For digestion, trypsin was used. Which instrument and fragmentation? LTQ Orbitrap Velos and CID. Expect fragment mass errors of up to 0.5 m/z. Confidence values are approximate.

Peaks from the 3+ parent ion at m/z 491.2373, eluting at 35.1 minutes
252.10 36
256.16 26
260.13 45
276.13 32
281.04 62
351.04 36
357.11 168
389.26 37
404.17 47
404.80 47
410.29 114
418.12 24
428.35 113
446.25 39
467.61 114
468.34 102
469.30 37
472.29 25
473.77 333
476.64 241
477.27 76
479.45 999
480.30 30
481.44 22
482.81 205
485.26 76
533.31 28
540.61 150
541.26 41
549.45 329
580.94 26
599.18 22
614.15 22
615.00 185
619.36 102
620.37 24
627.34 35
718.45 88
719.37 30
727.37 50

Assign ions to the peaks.
y2 = 276.13, b3-18 = 357.11, y3 = 389.26, y10^3 = 410.29, y7^2 = 428.35, y4-18 = 472.29, b8-18^2 = 482.81, y9^2 = 549.45, y10^2 = 615.00, y5 = 619.36, y5 iso1 = 620.37, y6 = 718.45, y6 iso1 = 719.37

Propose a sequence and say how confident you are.
ENMQNHVETLTR
Probability: 99%

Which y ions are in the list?
y2, y3, y5, y6, y7, y9 and y10.

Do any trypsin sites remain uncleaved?
It has none.

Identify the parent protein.
Cysteine desulfurase IscS (iscS2, Q18BE4), residues 258 to 269.

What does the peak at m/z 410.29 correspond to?
You are looking at y10^3 at m/z 410.29, which corresponds to the last 10 residues (MQNHVETLTR), charge 3+.